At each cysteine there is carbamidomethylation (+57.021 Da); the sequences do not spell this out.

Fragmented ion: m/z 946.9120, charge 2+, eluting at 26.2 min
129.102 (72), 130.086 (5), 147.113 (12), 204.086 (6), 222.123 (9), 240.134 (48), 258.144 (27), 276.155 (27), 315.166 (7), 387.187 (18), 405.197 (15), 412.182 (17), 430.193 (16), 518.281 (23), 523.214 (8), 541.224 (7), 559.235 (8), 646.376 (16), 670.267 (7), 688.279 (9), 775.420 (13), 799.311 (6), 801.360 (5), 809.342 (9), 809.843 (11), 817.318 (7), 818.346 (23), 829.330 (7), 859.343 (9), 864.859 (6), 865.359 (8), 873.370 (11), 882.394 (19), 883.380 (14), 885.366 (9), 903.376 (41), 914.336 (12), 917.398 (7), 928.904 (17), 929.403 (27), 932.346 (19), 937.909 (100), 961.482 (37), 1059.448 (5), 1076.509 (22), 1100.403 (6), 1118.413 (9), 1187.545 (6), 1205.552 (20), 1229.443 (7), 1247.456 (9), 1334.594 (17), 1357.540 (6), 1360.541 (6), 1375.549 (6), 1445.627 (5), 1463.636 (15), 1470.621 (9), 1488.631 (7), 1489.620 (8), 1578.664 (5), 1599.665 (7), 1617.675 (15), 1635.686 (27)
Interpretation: EKGDEEEDGEEKLEEK
Confidence: very high, 99%
Other candidates: none in contention
Error: -4.0 ppm | Cleavages seen: 14 of 15 | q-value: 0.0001 | Source protein: Calnexin (CANX, A7Z066) | Location: 537-552 | Measured neutral mass: 1891.809 Da
Assigned peaks: 129.102 -> y1-H2O; 130.086 -> y1-NH3; 147.113 -> y1; 240.134 -> b2-H2O; 258.144 -> b2; 276.155 -> y2; 315.166 -> b3; 387.187 -> y3-H2O; 405.197 -> y3; 412.182 -> b4-H2O; 430.193 -> b4; 518.281 -> y4; 541.224 -> b5-H2O; 559.235 -> b5; 646.376 -> y5; 670.267 -> b6-H2O; 688.279 -> b6; 775.420 -> y6; 799.311 -> b7-H2O; 809.342 -> b14(2+); 809.843 -> b14(2+) 13C; 817.318 -> b7; 818.346 -> y14(2+); 864.859 -> b15-H2O(2+); 865.359 -> b15-H2O(2+) 13C; 882.394 -> y15(2+); 914.336 -> b8-H2O; 932.346 -> b8; 937.909 -> prec-H2O(2+); 961.482 -> y8; 1076.509 -> y9; 1100.403 -> b10-H2O; 1118.413 -> b10; 1187.545 -> y10-H2O; 1205.552 -> y10; 1229.443 -> b11-H2O; 1247.456 -> b11; 1334.594 -> y11; 1357.540 -> b12-H2O; 1375.549 -> b12; 1445.627 -> y12-H2O; 1463.636 -> y12; 1470.621 -> b13-H2O; 1488.631 -> b13; 1578.664 -> y13; 1599.665 -> b14-H2O; 1617.675 -> b14; 1635.686 -> y14

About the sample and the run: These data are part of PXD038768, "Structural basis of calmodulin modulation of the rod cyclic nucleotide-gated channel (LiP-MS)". This one is from Bos taurus. Rod outer segments in LiP buffer, calmodulin titration, 5 min proteinase K or water, boiled, deoxycholate, TCEP/iodoacetamide, trypsin/Lys-C, C18 cleanup; Easy-nLC 1200 C18 120 min gradient, Orbitrap Exploris 480, 41-window DIA; pooled DDA for library. For digestion, trypsin was used. The spectra come from Orbitrap Exploris 480, and fragmentation was by HCD.